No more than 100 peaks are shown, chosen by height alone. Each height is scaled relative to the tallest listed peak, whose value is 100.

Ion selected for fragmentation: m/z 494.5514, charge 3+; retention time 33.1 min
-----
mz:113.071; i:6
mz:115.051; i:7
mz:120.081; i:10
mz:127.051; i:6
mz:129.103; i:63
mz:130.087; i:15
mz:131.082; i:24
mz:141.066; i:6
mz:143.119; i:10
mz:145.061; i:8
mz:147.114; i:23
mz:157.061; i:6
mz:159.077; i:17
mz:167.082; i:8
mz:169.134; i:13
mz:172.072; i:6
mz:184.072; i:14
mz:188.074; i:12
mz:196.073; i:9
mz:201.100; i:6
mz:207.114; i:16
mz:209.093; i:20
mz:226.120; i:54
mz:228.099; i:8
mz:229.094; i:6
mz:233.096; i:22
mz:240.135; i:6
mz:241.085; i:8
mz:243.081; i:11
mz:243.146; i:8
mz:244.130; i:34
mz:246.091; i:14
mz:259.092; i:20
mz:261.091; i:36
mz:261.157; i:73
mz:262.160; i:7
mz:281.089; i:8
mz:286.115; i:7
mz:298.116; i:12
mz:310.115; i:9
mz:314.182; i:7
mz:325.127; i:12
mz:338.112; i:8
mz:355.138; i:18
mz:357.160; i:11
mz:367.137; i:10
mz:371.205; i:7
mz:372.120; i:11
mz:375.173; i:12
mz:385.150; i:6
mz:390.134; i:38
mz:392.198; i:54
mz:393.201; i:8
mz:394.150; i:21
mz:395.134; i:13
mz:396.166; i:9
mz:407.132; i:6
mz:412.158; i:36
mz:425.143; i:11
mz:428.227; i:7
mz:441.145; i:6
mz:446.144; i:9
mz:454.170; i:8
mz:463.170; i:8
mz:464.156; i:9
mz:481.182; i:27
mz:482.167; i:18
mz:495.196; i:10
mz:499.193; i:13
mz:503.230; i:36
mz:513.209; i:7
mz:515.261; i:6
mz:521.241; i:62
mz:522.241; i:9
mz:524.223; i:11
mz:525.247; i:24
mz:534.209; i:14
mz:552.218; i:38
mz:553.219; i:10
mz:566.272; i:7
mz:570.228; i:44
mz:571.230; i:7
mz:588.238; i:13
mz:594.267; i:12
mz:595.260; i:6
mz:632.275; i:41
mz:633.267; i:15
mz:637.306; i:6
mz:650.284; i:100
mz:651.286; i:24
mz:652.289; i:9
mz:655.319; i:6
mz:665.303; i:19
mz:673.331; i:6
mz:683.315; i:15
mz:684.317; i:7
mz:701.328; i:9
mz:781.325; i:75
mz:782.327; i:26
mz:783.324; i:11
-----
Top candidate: ASSGGGGGGLMEEMNK (0.99)
Backbone bonds with an ion: 8 of 15 | Taxon: Homo sapiens | Residues the ladder does not order: A1-S2, S3-G9
Marked peaks: y5 650.284; y6 781.325; y2 261.157; y1-H2O 129.103; y4 521.241; y3 392.198; b9-H2O 570.228; y5-H2O 632.275; int MEE 390.134; int ME 261.091; y4-H2O 503.230; y2-NH3 244.130; y6 M+1 782.327; y2(2+) 131.082; y5 M+1 651.286; y1 147.114; int ME-CO 233.096; int EE 259.092; b2 159.077; b10-H2O 683.315; y1-NH3 130.087; int MN 246.091; b9 588.238; y3-NH3 375.173; y6 M+2 783.324; int ME-H2O 243.081; y4 M+1 522.241; y5 M+2 652.289; b10 701.328; int EE-H2O 241.085; y2-H2O 243.146; b3-H2O 228.099; int SG 145.061; y3 M+1 393.201; b9-H2O M+1 571.230; b10-H2O M+1 684.317; b8-H2O 513.209; int GG 115.051; y2 M+1 262.160; int GGGG 229.094; int GGG 172.072; b2-H2O 141.066; int SG-H2O 127.051; a10 673.331

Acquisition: Sample: Homo sapiens. The enzyme used for digestion was trypsin. The data were collected using HCD fragmentation.